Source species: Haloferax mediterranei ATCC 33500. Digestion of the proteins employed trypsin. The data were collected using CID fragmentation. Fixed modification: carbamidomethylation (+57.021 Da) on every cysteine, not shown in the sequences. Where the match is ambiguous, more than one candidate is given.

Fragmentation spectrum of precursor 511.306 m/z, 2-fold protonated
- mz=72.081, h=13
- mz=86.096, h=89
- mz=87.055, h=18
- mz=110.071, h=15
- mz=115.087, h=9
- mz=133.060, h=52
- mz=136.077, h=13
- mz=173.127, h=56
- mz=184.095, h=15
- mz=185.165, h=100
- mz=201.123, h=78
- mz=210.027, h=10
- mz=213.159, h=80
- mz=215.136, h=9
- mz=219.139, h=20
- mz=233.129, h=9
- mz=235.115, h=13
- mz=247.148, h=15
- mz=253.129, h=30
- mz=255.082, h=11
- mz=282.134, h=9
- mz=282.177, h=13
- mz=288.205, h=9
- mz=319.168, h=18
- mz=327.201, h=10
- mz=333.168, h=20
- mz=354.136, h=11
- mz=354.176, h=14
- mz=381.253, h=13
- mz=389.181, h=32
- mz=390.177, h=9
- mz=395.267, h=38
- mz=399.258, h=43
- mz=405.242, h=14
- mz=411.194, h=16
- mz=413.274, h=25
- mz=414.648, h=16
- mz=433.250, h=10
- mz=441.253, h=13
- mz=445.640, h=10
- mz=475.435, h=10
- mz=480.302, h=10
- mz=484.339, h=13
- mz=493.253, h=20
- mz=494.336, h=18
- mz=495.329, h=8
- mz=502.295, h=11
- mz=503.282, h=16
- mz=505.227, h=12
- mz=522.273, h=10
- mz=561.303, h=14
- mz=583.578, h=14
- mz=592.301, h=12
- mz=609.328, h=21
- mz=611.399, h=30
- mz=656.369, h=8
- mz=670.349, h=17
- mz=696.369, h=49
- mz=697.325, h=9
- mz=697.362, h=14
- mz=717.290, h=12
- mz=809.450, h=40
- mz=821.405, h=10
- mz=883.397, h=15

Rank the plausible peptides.
LVLSVVGTPH
Certainty: 0.99

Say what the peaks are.
72.081 Imm-V, 86.096 Imm-L/I, 110.071 Imm-H, 173.127 int(LS-CO), 185.165 a2, 201.123 int(LS), 213.159 b2, 253.129 y2, 354.176 y3, 395.267 b4-H2O, 399.258 int(VLSV), 411.194 y4, 413.274 b4, 494.336 b5-H2O, 502.295 p-H2O++, 609.328 y6, 696.369 y7, 809.450 y8

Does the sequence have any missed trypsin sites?
No missed cleavages.